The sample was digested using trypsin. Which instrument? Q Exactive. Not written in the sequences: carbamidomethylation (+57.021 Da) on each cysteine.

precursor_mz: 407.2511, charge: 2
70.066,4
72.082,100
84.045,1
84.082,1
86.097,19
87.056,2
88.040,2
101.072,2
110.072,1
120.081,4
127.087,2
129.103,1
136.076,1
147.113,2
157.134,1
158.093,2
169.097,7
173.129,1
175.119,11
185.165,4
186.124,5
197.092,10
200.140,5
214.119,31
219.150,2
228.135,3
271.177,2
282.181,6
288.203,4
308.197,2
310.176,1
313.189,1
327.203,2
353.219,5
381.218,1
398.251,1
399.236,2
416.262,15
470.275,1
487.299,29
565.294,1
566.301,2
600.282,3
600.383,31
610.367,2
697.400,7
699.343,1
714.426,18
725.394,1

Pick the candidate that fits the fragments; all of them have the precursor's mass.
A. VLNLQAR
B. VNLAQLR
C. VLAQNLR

Result: B, VNLAQLR.

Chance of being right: 0.99
Peak annotations:
| m/z | ion |
|---|---|
| 72.08 | Imm-V |
| 214.12 | b2 |
| 600.38 | y5 |
| 487.30 | y4 |
| 86.10 | Imm-L/I |
| 714.43 | y6 |
| 416.26 | y3 |
| 175.12 | y1 |
| 197.09 | b2-NH3 |
| 697.40 | y6-NH3 |
| 200.14 | internal-NL-CO |
| 186.12 | a2 |
| 288.20 | y2 |
| 228.14 | internal-NL |
| 271.18 | y2-NH3 |
| 399.24 | y3-NH3 |
| 327.20 | b3 |
| 158.09 | y1-NH3 |
| 101.07 | Imm-Q |
| 87.06 | Imm-N |
| 313.19 | internal-LAQ |
| 470.28 | y4-NH3 |
| 381.22 | b4-NH3 |
| 398.25 | y3-H2O |
| 310.18 | b3-NH3 |
| 84.05 | Imm-Q-NH3 |